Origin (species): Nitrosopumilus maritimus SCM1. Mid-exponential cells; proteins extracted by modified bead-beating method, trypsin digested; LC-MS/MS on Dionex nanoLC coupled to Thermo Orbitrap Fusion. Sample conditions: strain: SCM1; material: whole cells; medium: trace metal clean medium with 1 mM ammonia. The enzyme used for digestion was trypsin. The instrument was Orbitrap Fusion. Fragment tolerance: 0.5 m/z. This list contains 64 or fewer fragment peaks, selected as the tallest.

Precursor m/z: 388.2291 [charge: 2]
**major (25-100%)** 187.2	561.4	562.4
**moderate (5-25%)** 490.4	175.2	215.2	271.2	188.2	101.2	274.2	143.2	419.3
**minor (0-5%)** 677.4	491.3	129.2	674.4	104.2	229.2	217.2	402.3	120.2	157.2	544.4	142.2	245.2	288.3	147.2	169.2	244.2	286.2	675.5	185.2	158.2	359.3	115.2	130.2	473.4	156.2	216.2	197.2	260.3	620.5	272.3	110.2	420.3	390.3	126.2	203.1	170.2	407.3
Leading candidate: TLAAMIR, confident
Mods: none
Formula: C33H62N10O9S
Calculated monoisotopic mass: 774.4422 Da
Error: +1.9 ppm
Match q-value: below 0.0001
Taxon: Nitrosopumilus maritimus
Observed mass: 774.444 Da
Fragment annotation: 104.2 is M immonium | 157.2 is y1-H2O | 175.2 is y1 | 187.2 is a2 | 215.2 is b2 | 271.2 is y2-NH3 | 288.3 is y2 | 402.3 is y3-NH3 | 419.3 is y3 | 420.3 is y3 13C | 490.4 is y4 | 491.3 is y4 13C | 544.4 is y5-NH3 | 561.4 is y5 | 562.4 is y5 13C | 674.4 is y6 | 675.5 is y6 13C